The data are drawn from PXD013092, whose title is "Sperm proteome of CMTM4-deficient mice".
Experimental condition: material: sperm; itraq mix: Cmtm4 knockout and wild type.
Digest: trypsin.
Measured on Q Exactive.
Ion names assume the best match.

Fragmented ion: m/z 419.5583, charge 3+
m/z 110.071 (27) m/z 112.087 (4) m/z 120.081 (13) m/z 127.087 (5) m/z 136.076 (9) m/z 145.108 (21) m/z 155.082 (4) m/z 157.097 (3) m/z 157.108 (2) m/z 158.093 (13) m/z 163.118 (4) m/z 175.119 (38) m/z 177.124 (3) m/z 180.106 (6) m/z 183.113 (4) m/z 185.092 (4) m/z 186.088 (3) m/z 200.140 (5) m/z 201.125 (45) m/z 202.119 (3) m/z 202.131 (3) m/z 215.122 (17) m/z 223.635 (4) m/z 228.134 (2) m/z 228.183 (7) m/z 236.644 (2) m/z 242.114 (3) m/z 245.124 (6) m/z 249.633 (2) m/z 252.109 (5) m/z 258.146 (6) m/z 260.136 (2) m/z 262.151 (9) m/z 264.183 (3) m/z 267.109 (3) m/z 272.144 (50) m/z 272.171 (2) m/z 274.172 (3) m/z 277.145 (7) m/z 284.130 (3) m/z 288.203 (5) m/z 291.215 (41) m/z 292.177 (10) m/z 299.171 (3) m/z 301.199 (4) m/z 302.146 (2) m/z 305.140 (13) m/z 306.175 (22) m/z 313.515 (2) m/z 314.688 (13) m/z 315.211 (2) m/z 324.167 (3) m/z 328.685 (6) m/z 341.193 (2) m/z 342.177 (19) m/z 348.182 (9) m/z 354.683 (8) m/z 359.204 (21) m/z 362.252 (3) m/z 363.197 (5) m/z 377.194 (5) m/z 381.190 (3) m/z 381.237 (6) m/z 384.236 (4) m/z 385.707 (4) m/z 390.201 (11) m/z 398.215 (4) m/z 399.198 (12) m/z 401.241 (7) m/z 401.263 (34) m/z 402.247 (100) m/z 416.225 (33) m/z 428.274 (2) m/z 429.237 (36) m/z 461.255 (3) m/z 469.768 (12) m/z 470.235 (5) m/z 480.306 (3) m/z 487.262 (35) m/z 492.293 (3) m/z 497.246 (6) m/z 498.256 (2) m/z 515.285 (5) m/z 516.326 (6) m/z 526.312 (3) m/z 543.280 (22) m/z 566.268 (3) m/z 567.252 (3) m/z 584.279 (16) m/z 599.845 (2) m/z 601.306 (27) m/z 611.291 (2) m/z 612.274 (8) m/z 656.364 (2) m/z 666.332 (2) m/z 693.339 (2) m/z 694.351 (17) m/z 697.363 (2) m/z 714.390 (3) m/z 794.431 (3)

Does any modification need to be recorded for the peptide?
Yes. Reportable: an iTRAQ 4-plex tag on the N-terminus.

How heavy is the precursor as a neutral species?
1255.653 Da, i.e. (m/z − 1.00728) × 3.

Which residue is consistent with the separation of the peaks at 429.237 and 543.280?
Delta = 114.043; match: asparagine (N) (residue mass 114.043).

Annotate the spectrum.
175.119  y1 +R
262.151  y2 +S
359.204  y3 +P
180.106  y3++
416.225  y4 +G
487.262  y5 +A
601.306  y6 +N
714.390  y7 +L
292.177  b1 +[iTRAQ4plex]-F
429.237  b2 +H
215.122  b2++
543.280  b3 +N
272.144  b3++
656.364  b4 +L
328.685  b4++
385.707  b5++ +N
157.108  y1-H2O
158.093  y1-NH3
245.124  y2-NH3
341.193  y3-H2O
342.177  y3-NH3
398.215  y4-H2O
399.198  y4-NH3
470.235  y5-NH3
584.279  y6-NH3
697.363  y7-NH3
377.194  b5-NH3++
264.183  a1
401.241  a2
515.285  a3
127.087  int GP-CO
155.082  int GP
157.097  int PS-CO
185.092  int PS
186.088  int NA
200.140  int NL-CO
228.134  int NL
242.114  int GPS
252.109  int HN
299.171  int LNA
110.071  imm(H)
112.087  imm(R-NH3)
120.081  imm(F)
145.108  cleaved tag

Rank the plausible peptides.
1. [iTRAQ4plex]-FHNLNAGPSR 99%

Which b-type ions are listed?
b1, b2, b3, b4 and b5.

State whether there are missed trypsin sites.
Count: 0.